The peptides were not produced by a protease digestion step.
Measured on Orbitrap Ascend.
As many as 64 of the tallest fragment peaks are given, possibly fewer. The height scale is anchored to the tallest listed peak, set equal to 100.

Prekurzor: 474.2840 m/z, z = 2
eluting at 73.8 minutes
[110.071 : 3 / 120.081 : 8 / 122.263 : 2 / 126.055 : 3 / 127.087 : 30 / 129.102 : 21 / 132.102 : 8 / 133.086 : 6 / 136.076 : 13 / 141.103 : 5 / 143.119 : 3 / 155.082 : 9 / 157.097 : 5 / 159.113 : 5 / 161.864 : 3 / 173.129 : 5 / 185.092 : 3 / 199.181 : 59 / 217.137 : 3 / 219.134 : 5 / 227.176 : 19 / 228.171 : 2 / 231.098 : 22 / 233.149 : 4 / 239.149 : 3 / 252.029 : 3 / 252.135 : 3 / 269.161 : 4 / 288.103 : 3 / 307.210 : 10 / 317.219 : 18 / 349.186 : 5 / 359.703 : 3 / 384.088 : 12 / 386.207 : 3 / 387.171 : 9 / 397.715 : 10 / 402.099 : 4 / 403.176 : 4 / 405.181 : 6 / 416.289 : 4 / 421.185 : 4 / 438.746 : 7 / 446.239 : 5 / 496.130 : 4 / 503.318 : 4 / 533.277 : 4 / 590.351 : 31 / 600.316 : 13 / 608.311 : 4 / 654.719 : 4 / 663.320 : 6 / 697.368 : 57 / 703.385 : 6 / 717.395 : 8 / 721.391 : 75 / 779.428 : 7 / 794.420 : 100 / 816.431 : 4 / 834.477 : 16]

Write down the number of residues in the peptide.
Length: 9 residues.

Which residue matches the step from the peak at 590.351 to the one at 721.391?
That is a gap of 131.040, so it matches methionine (M) (residue mass 131.040).

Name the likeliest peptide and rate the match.
  ILMSSVKGL (high)

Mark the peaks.
721.39 is y7, 199.18 is a2, 590.35 is y6, 227.18 is b2, 317.22 is y3, 834.48 is y8, 132.10 is y1, 703.39 is y7-18, 405.18 is int(MSSV), 416.29 is y4, 503.32 is y5

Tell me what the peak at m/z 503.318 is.
The peak at m/z 503.318 belongs to y5, i.e. the last 5 residues (SVKGL), charge 1+.